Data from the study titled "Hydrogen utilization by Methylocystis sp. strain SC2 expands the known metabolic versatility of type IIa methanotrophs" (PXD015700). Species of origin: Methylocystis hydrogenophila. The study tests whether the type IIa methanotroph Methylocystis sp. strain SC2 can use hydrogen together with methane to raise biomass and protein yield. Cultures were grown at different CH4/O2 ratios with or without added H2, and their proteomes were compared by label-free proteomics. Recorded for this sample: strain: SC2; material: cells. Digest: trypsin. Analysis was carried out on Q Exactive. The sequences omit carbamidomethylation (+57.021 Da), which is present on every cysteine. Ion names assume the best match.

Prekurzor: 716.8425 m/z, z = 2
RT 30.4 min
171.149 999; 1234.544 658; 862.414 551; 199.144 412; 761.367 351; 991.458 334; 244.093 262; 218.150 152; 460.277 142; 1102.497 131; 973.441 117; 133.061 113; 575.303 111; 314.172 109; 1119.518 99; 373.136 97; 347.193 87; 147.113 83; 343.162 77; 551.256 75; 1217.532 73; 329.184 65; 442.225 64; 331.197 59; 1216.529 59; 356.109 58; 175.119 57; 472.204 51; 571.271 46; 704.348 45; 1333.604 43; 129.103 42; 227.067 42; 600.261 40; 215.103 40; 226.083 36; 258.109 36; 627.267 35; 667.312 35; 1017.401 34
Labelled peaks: {"147.113": "y1 +K", "218.150": "y2 +A", "347.193": "y3 +E", "460.277": "y4 +L", "575.303": "y5 +D", "704.348": "y6 +E", "761.367": "y7 +G", "862.414": "y8 +T", "991.458": "y9 +E", "1119.518": "y10 +Q", "1234.544": "y11 +D", "1333.604": "y12 +V", "667.312": "y12^2", "199.144": "b2 +VV", "314.172": "b3 +D", "442.225": "b4 +Q", "571.271": "b5 +E", "129.103": "y1-H2O", "329.184": "y3-H2O", "973.441": "y9-H2O", "1102.497": "y10-NH3", "551.256": "y10-H2O^2", "1216.529": "y11-H2O", "171.149": "a2", "215.103": "VD internal", "244.093": "DQ internal", "258.109": "QE internal", "343.162": "VDQ internal", "373.136": "DQE internal", "472.204": "VDQE internal", "1217.532": "y11-H2O+i"}
Peptide candidates: {"VVDQETGEDLEAK": "99%"}
Chemical formula: C59H97N15O26 | Theoretical neutral mass: 1431.6729 Da | Error: -1.7 ppm | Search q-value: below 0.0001 | Protein: Polyribonucleotide nucleotidyltransferase (pnp, A0ABX6EIL4) | Residues: 692-704 | Neutral mass: 1431.670 Da | Residues whose order the peaks leave open: none